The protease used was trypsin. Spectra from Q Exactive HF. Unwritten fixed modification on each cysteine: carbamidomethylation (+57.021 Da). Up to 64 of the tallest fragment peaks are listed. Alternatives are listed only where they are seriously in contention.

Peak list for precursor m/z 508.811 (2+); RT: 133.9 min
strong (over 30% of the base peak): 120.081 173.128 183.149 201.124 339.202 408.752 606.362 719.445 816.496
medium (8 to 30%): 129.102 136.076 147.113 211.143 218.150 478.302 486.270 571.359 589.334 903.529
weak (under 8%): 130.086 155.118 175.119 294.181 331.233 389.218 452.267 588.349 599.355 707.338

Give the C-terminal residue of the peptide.
Lysine, K.

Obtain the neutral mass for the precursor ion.
With 1.00728 as the proton mass, (m/z − 1.00728) × 2 = 1015.607 Da.

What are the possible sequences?
1. ISPLQFLAK, very high, 99%

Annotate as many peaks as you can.
147.113 is y1; 218.150 is y2; 331.233 is y3; 478.302 is y4; 606.362 is y5; 719.445 is y6; 816.496 is y7; 408.752 is y7++; 903.529 is y8; 452.267 is y8++; 201.124 is b2; 129.102 is y1-H2O; 130.086 is y1-NH3; 589.334 is y5-NH3; 173.128 is a2; 183.149 is PL-CO internal; 211.143 is PL internal; 339.202 is PLQ internal; 389.218 is LQF internal; 486.270 is PLQF internal; 599.355 is PLQFL internal; 120.081 is imm(F)

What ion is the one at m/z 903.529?
That peak, m/z 903.529, is y8: the last 8 residues (SPLQFLAK), charge 1+.

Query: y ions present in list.
y1, y2, y3, y4, y5, y6, y7 and y8.